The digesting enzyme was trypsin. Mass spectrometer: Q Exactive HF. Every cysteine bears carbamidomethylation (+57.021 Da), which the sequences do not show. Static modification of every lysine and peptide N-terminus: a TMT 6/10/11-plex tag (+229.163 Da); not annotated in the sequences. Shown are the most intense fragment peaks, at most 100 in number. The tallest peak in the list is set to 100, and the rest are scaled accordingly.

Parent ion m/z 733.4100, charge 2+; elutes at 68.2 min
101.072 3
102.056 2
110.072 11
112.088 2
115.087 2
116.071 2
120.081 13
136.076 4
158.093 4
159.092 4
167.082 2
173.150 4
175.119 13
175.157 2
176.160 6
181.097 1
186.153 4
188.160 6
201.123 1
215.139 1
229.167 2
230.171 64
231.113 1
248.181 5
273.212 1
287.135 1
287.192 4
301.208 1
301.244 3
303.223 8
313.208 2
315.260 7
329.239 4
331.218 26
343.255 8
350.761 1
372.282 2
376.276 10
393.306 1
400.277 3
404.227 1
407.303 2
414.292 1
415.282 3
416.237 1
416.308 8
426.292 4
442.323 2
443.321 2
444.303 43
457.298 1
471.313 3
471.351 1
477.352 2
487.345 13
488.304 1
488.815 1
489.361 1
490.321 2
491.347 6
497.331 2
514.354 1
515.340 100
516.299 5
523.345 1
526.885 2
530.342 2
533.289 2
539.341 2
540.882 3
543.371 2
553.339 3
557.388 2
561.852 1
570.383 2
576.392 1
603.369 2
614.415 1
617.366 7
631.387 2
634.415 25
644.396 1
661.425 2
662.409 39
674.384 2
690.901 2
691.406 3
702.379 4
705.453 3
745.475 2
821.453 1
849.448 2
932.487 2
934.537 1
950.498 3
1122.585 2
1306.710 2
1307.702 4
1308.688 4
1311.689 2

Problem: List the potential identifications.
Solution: TGQWFTVLER, 0.98

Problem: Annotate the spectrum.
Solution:
230.171	cleaved tag
331.218	b1+
120.081	immonium F
175.119	y1+
303.223	a1+
617.366	y5+
516.299	b3+
159.092	immonium W
702.379	b4+
158.093	y1-NH3+
101.072	immonium Q
950.498	b6+
674.384	a4+
112.088	immonium R-NH3
849.448	b5+
932.487	b6-H2O+
102.056	immonium E
488.304	a3+
287.135	y2-NH3+
821.453	a5+

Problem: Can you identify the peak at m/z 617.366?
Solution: The signal at m/z 617.366 corresponds to y5+, namely the last 5 residues (TVLER), charge 1+.

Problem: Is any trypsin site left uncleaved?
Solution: No, none.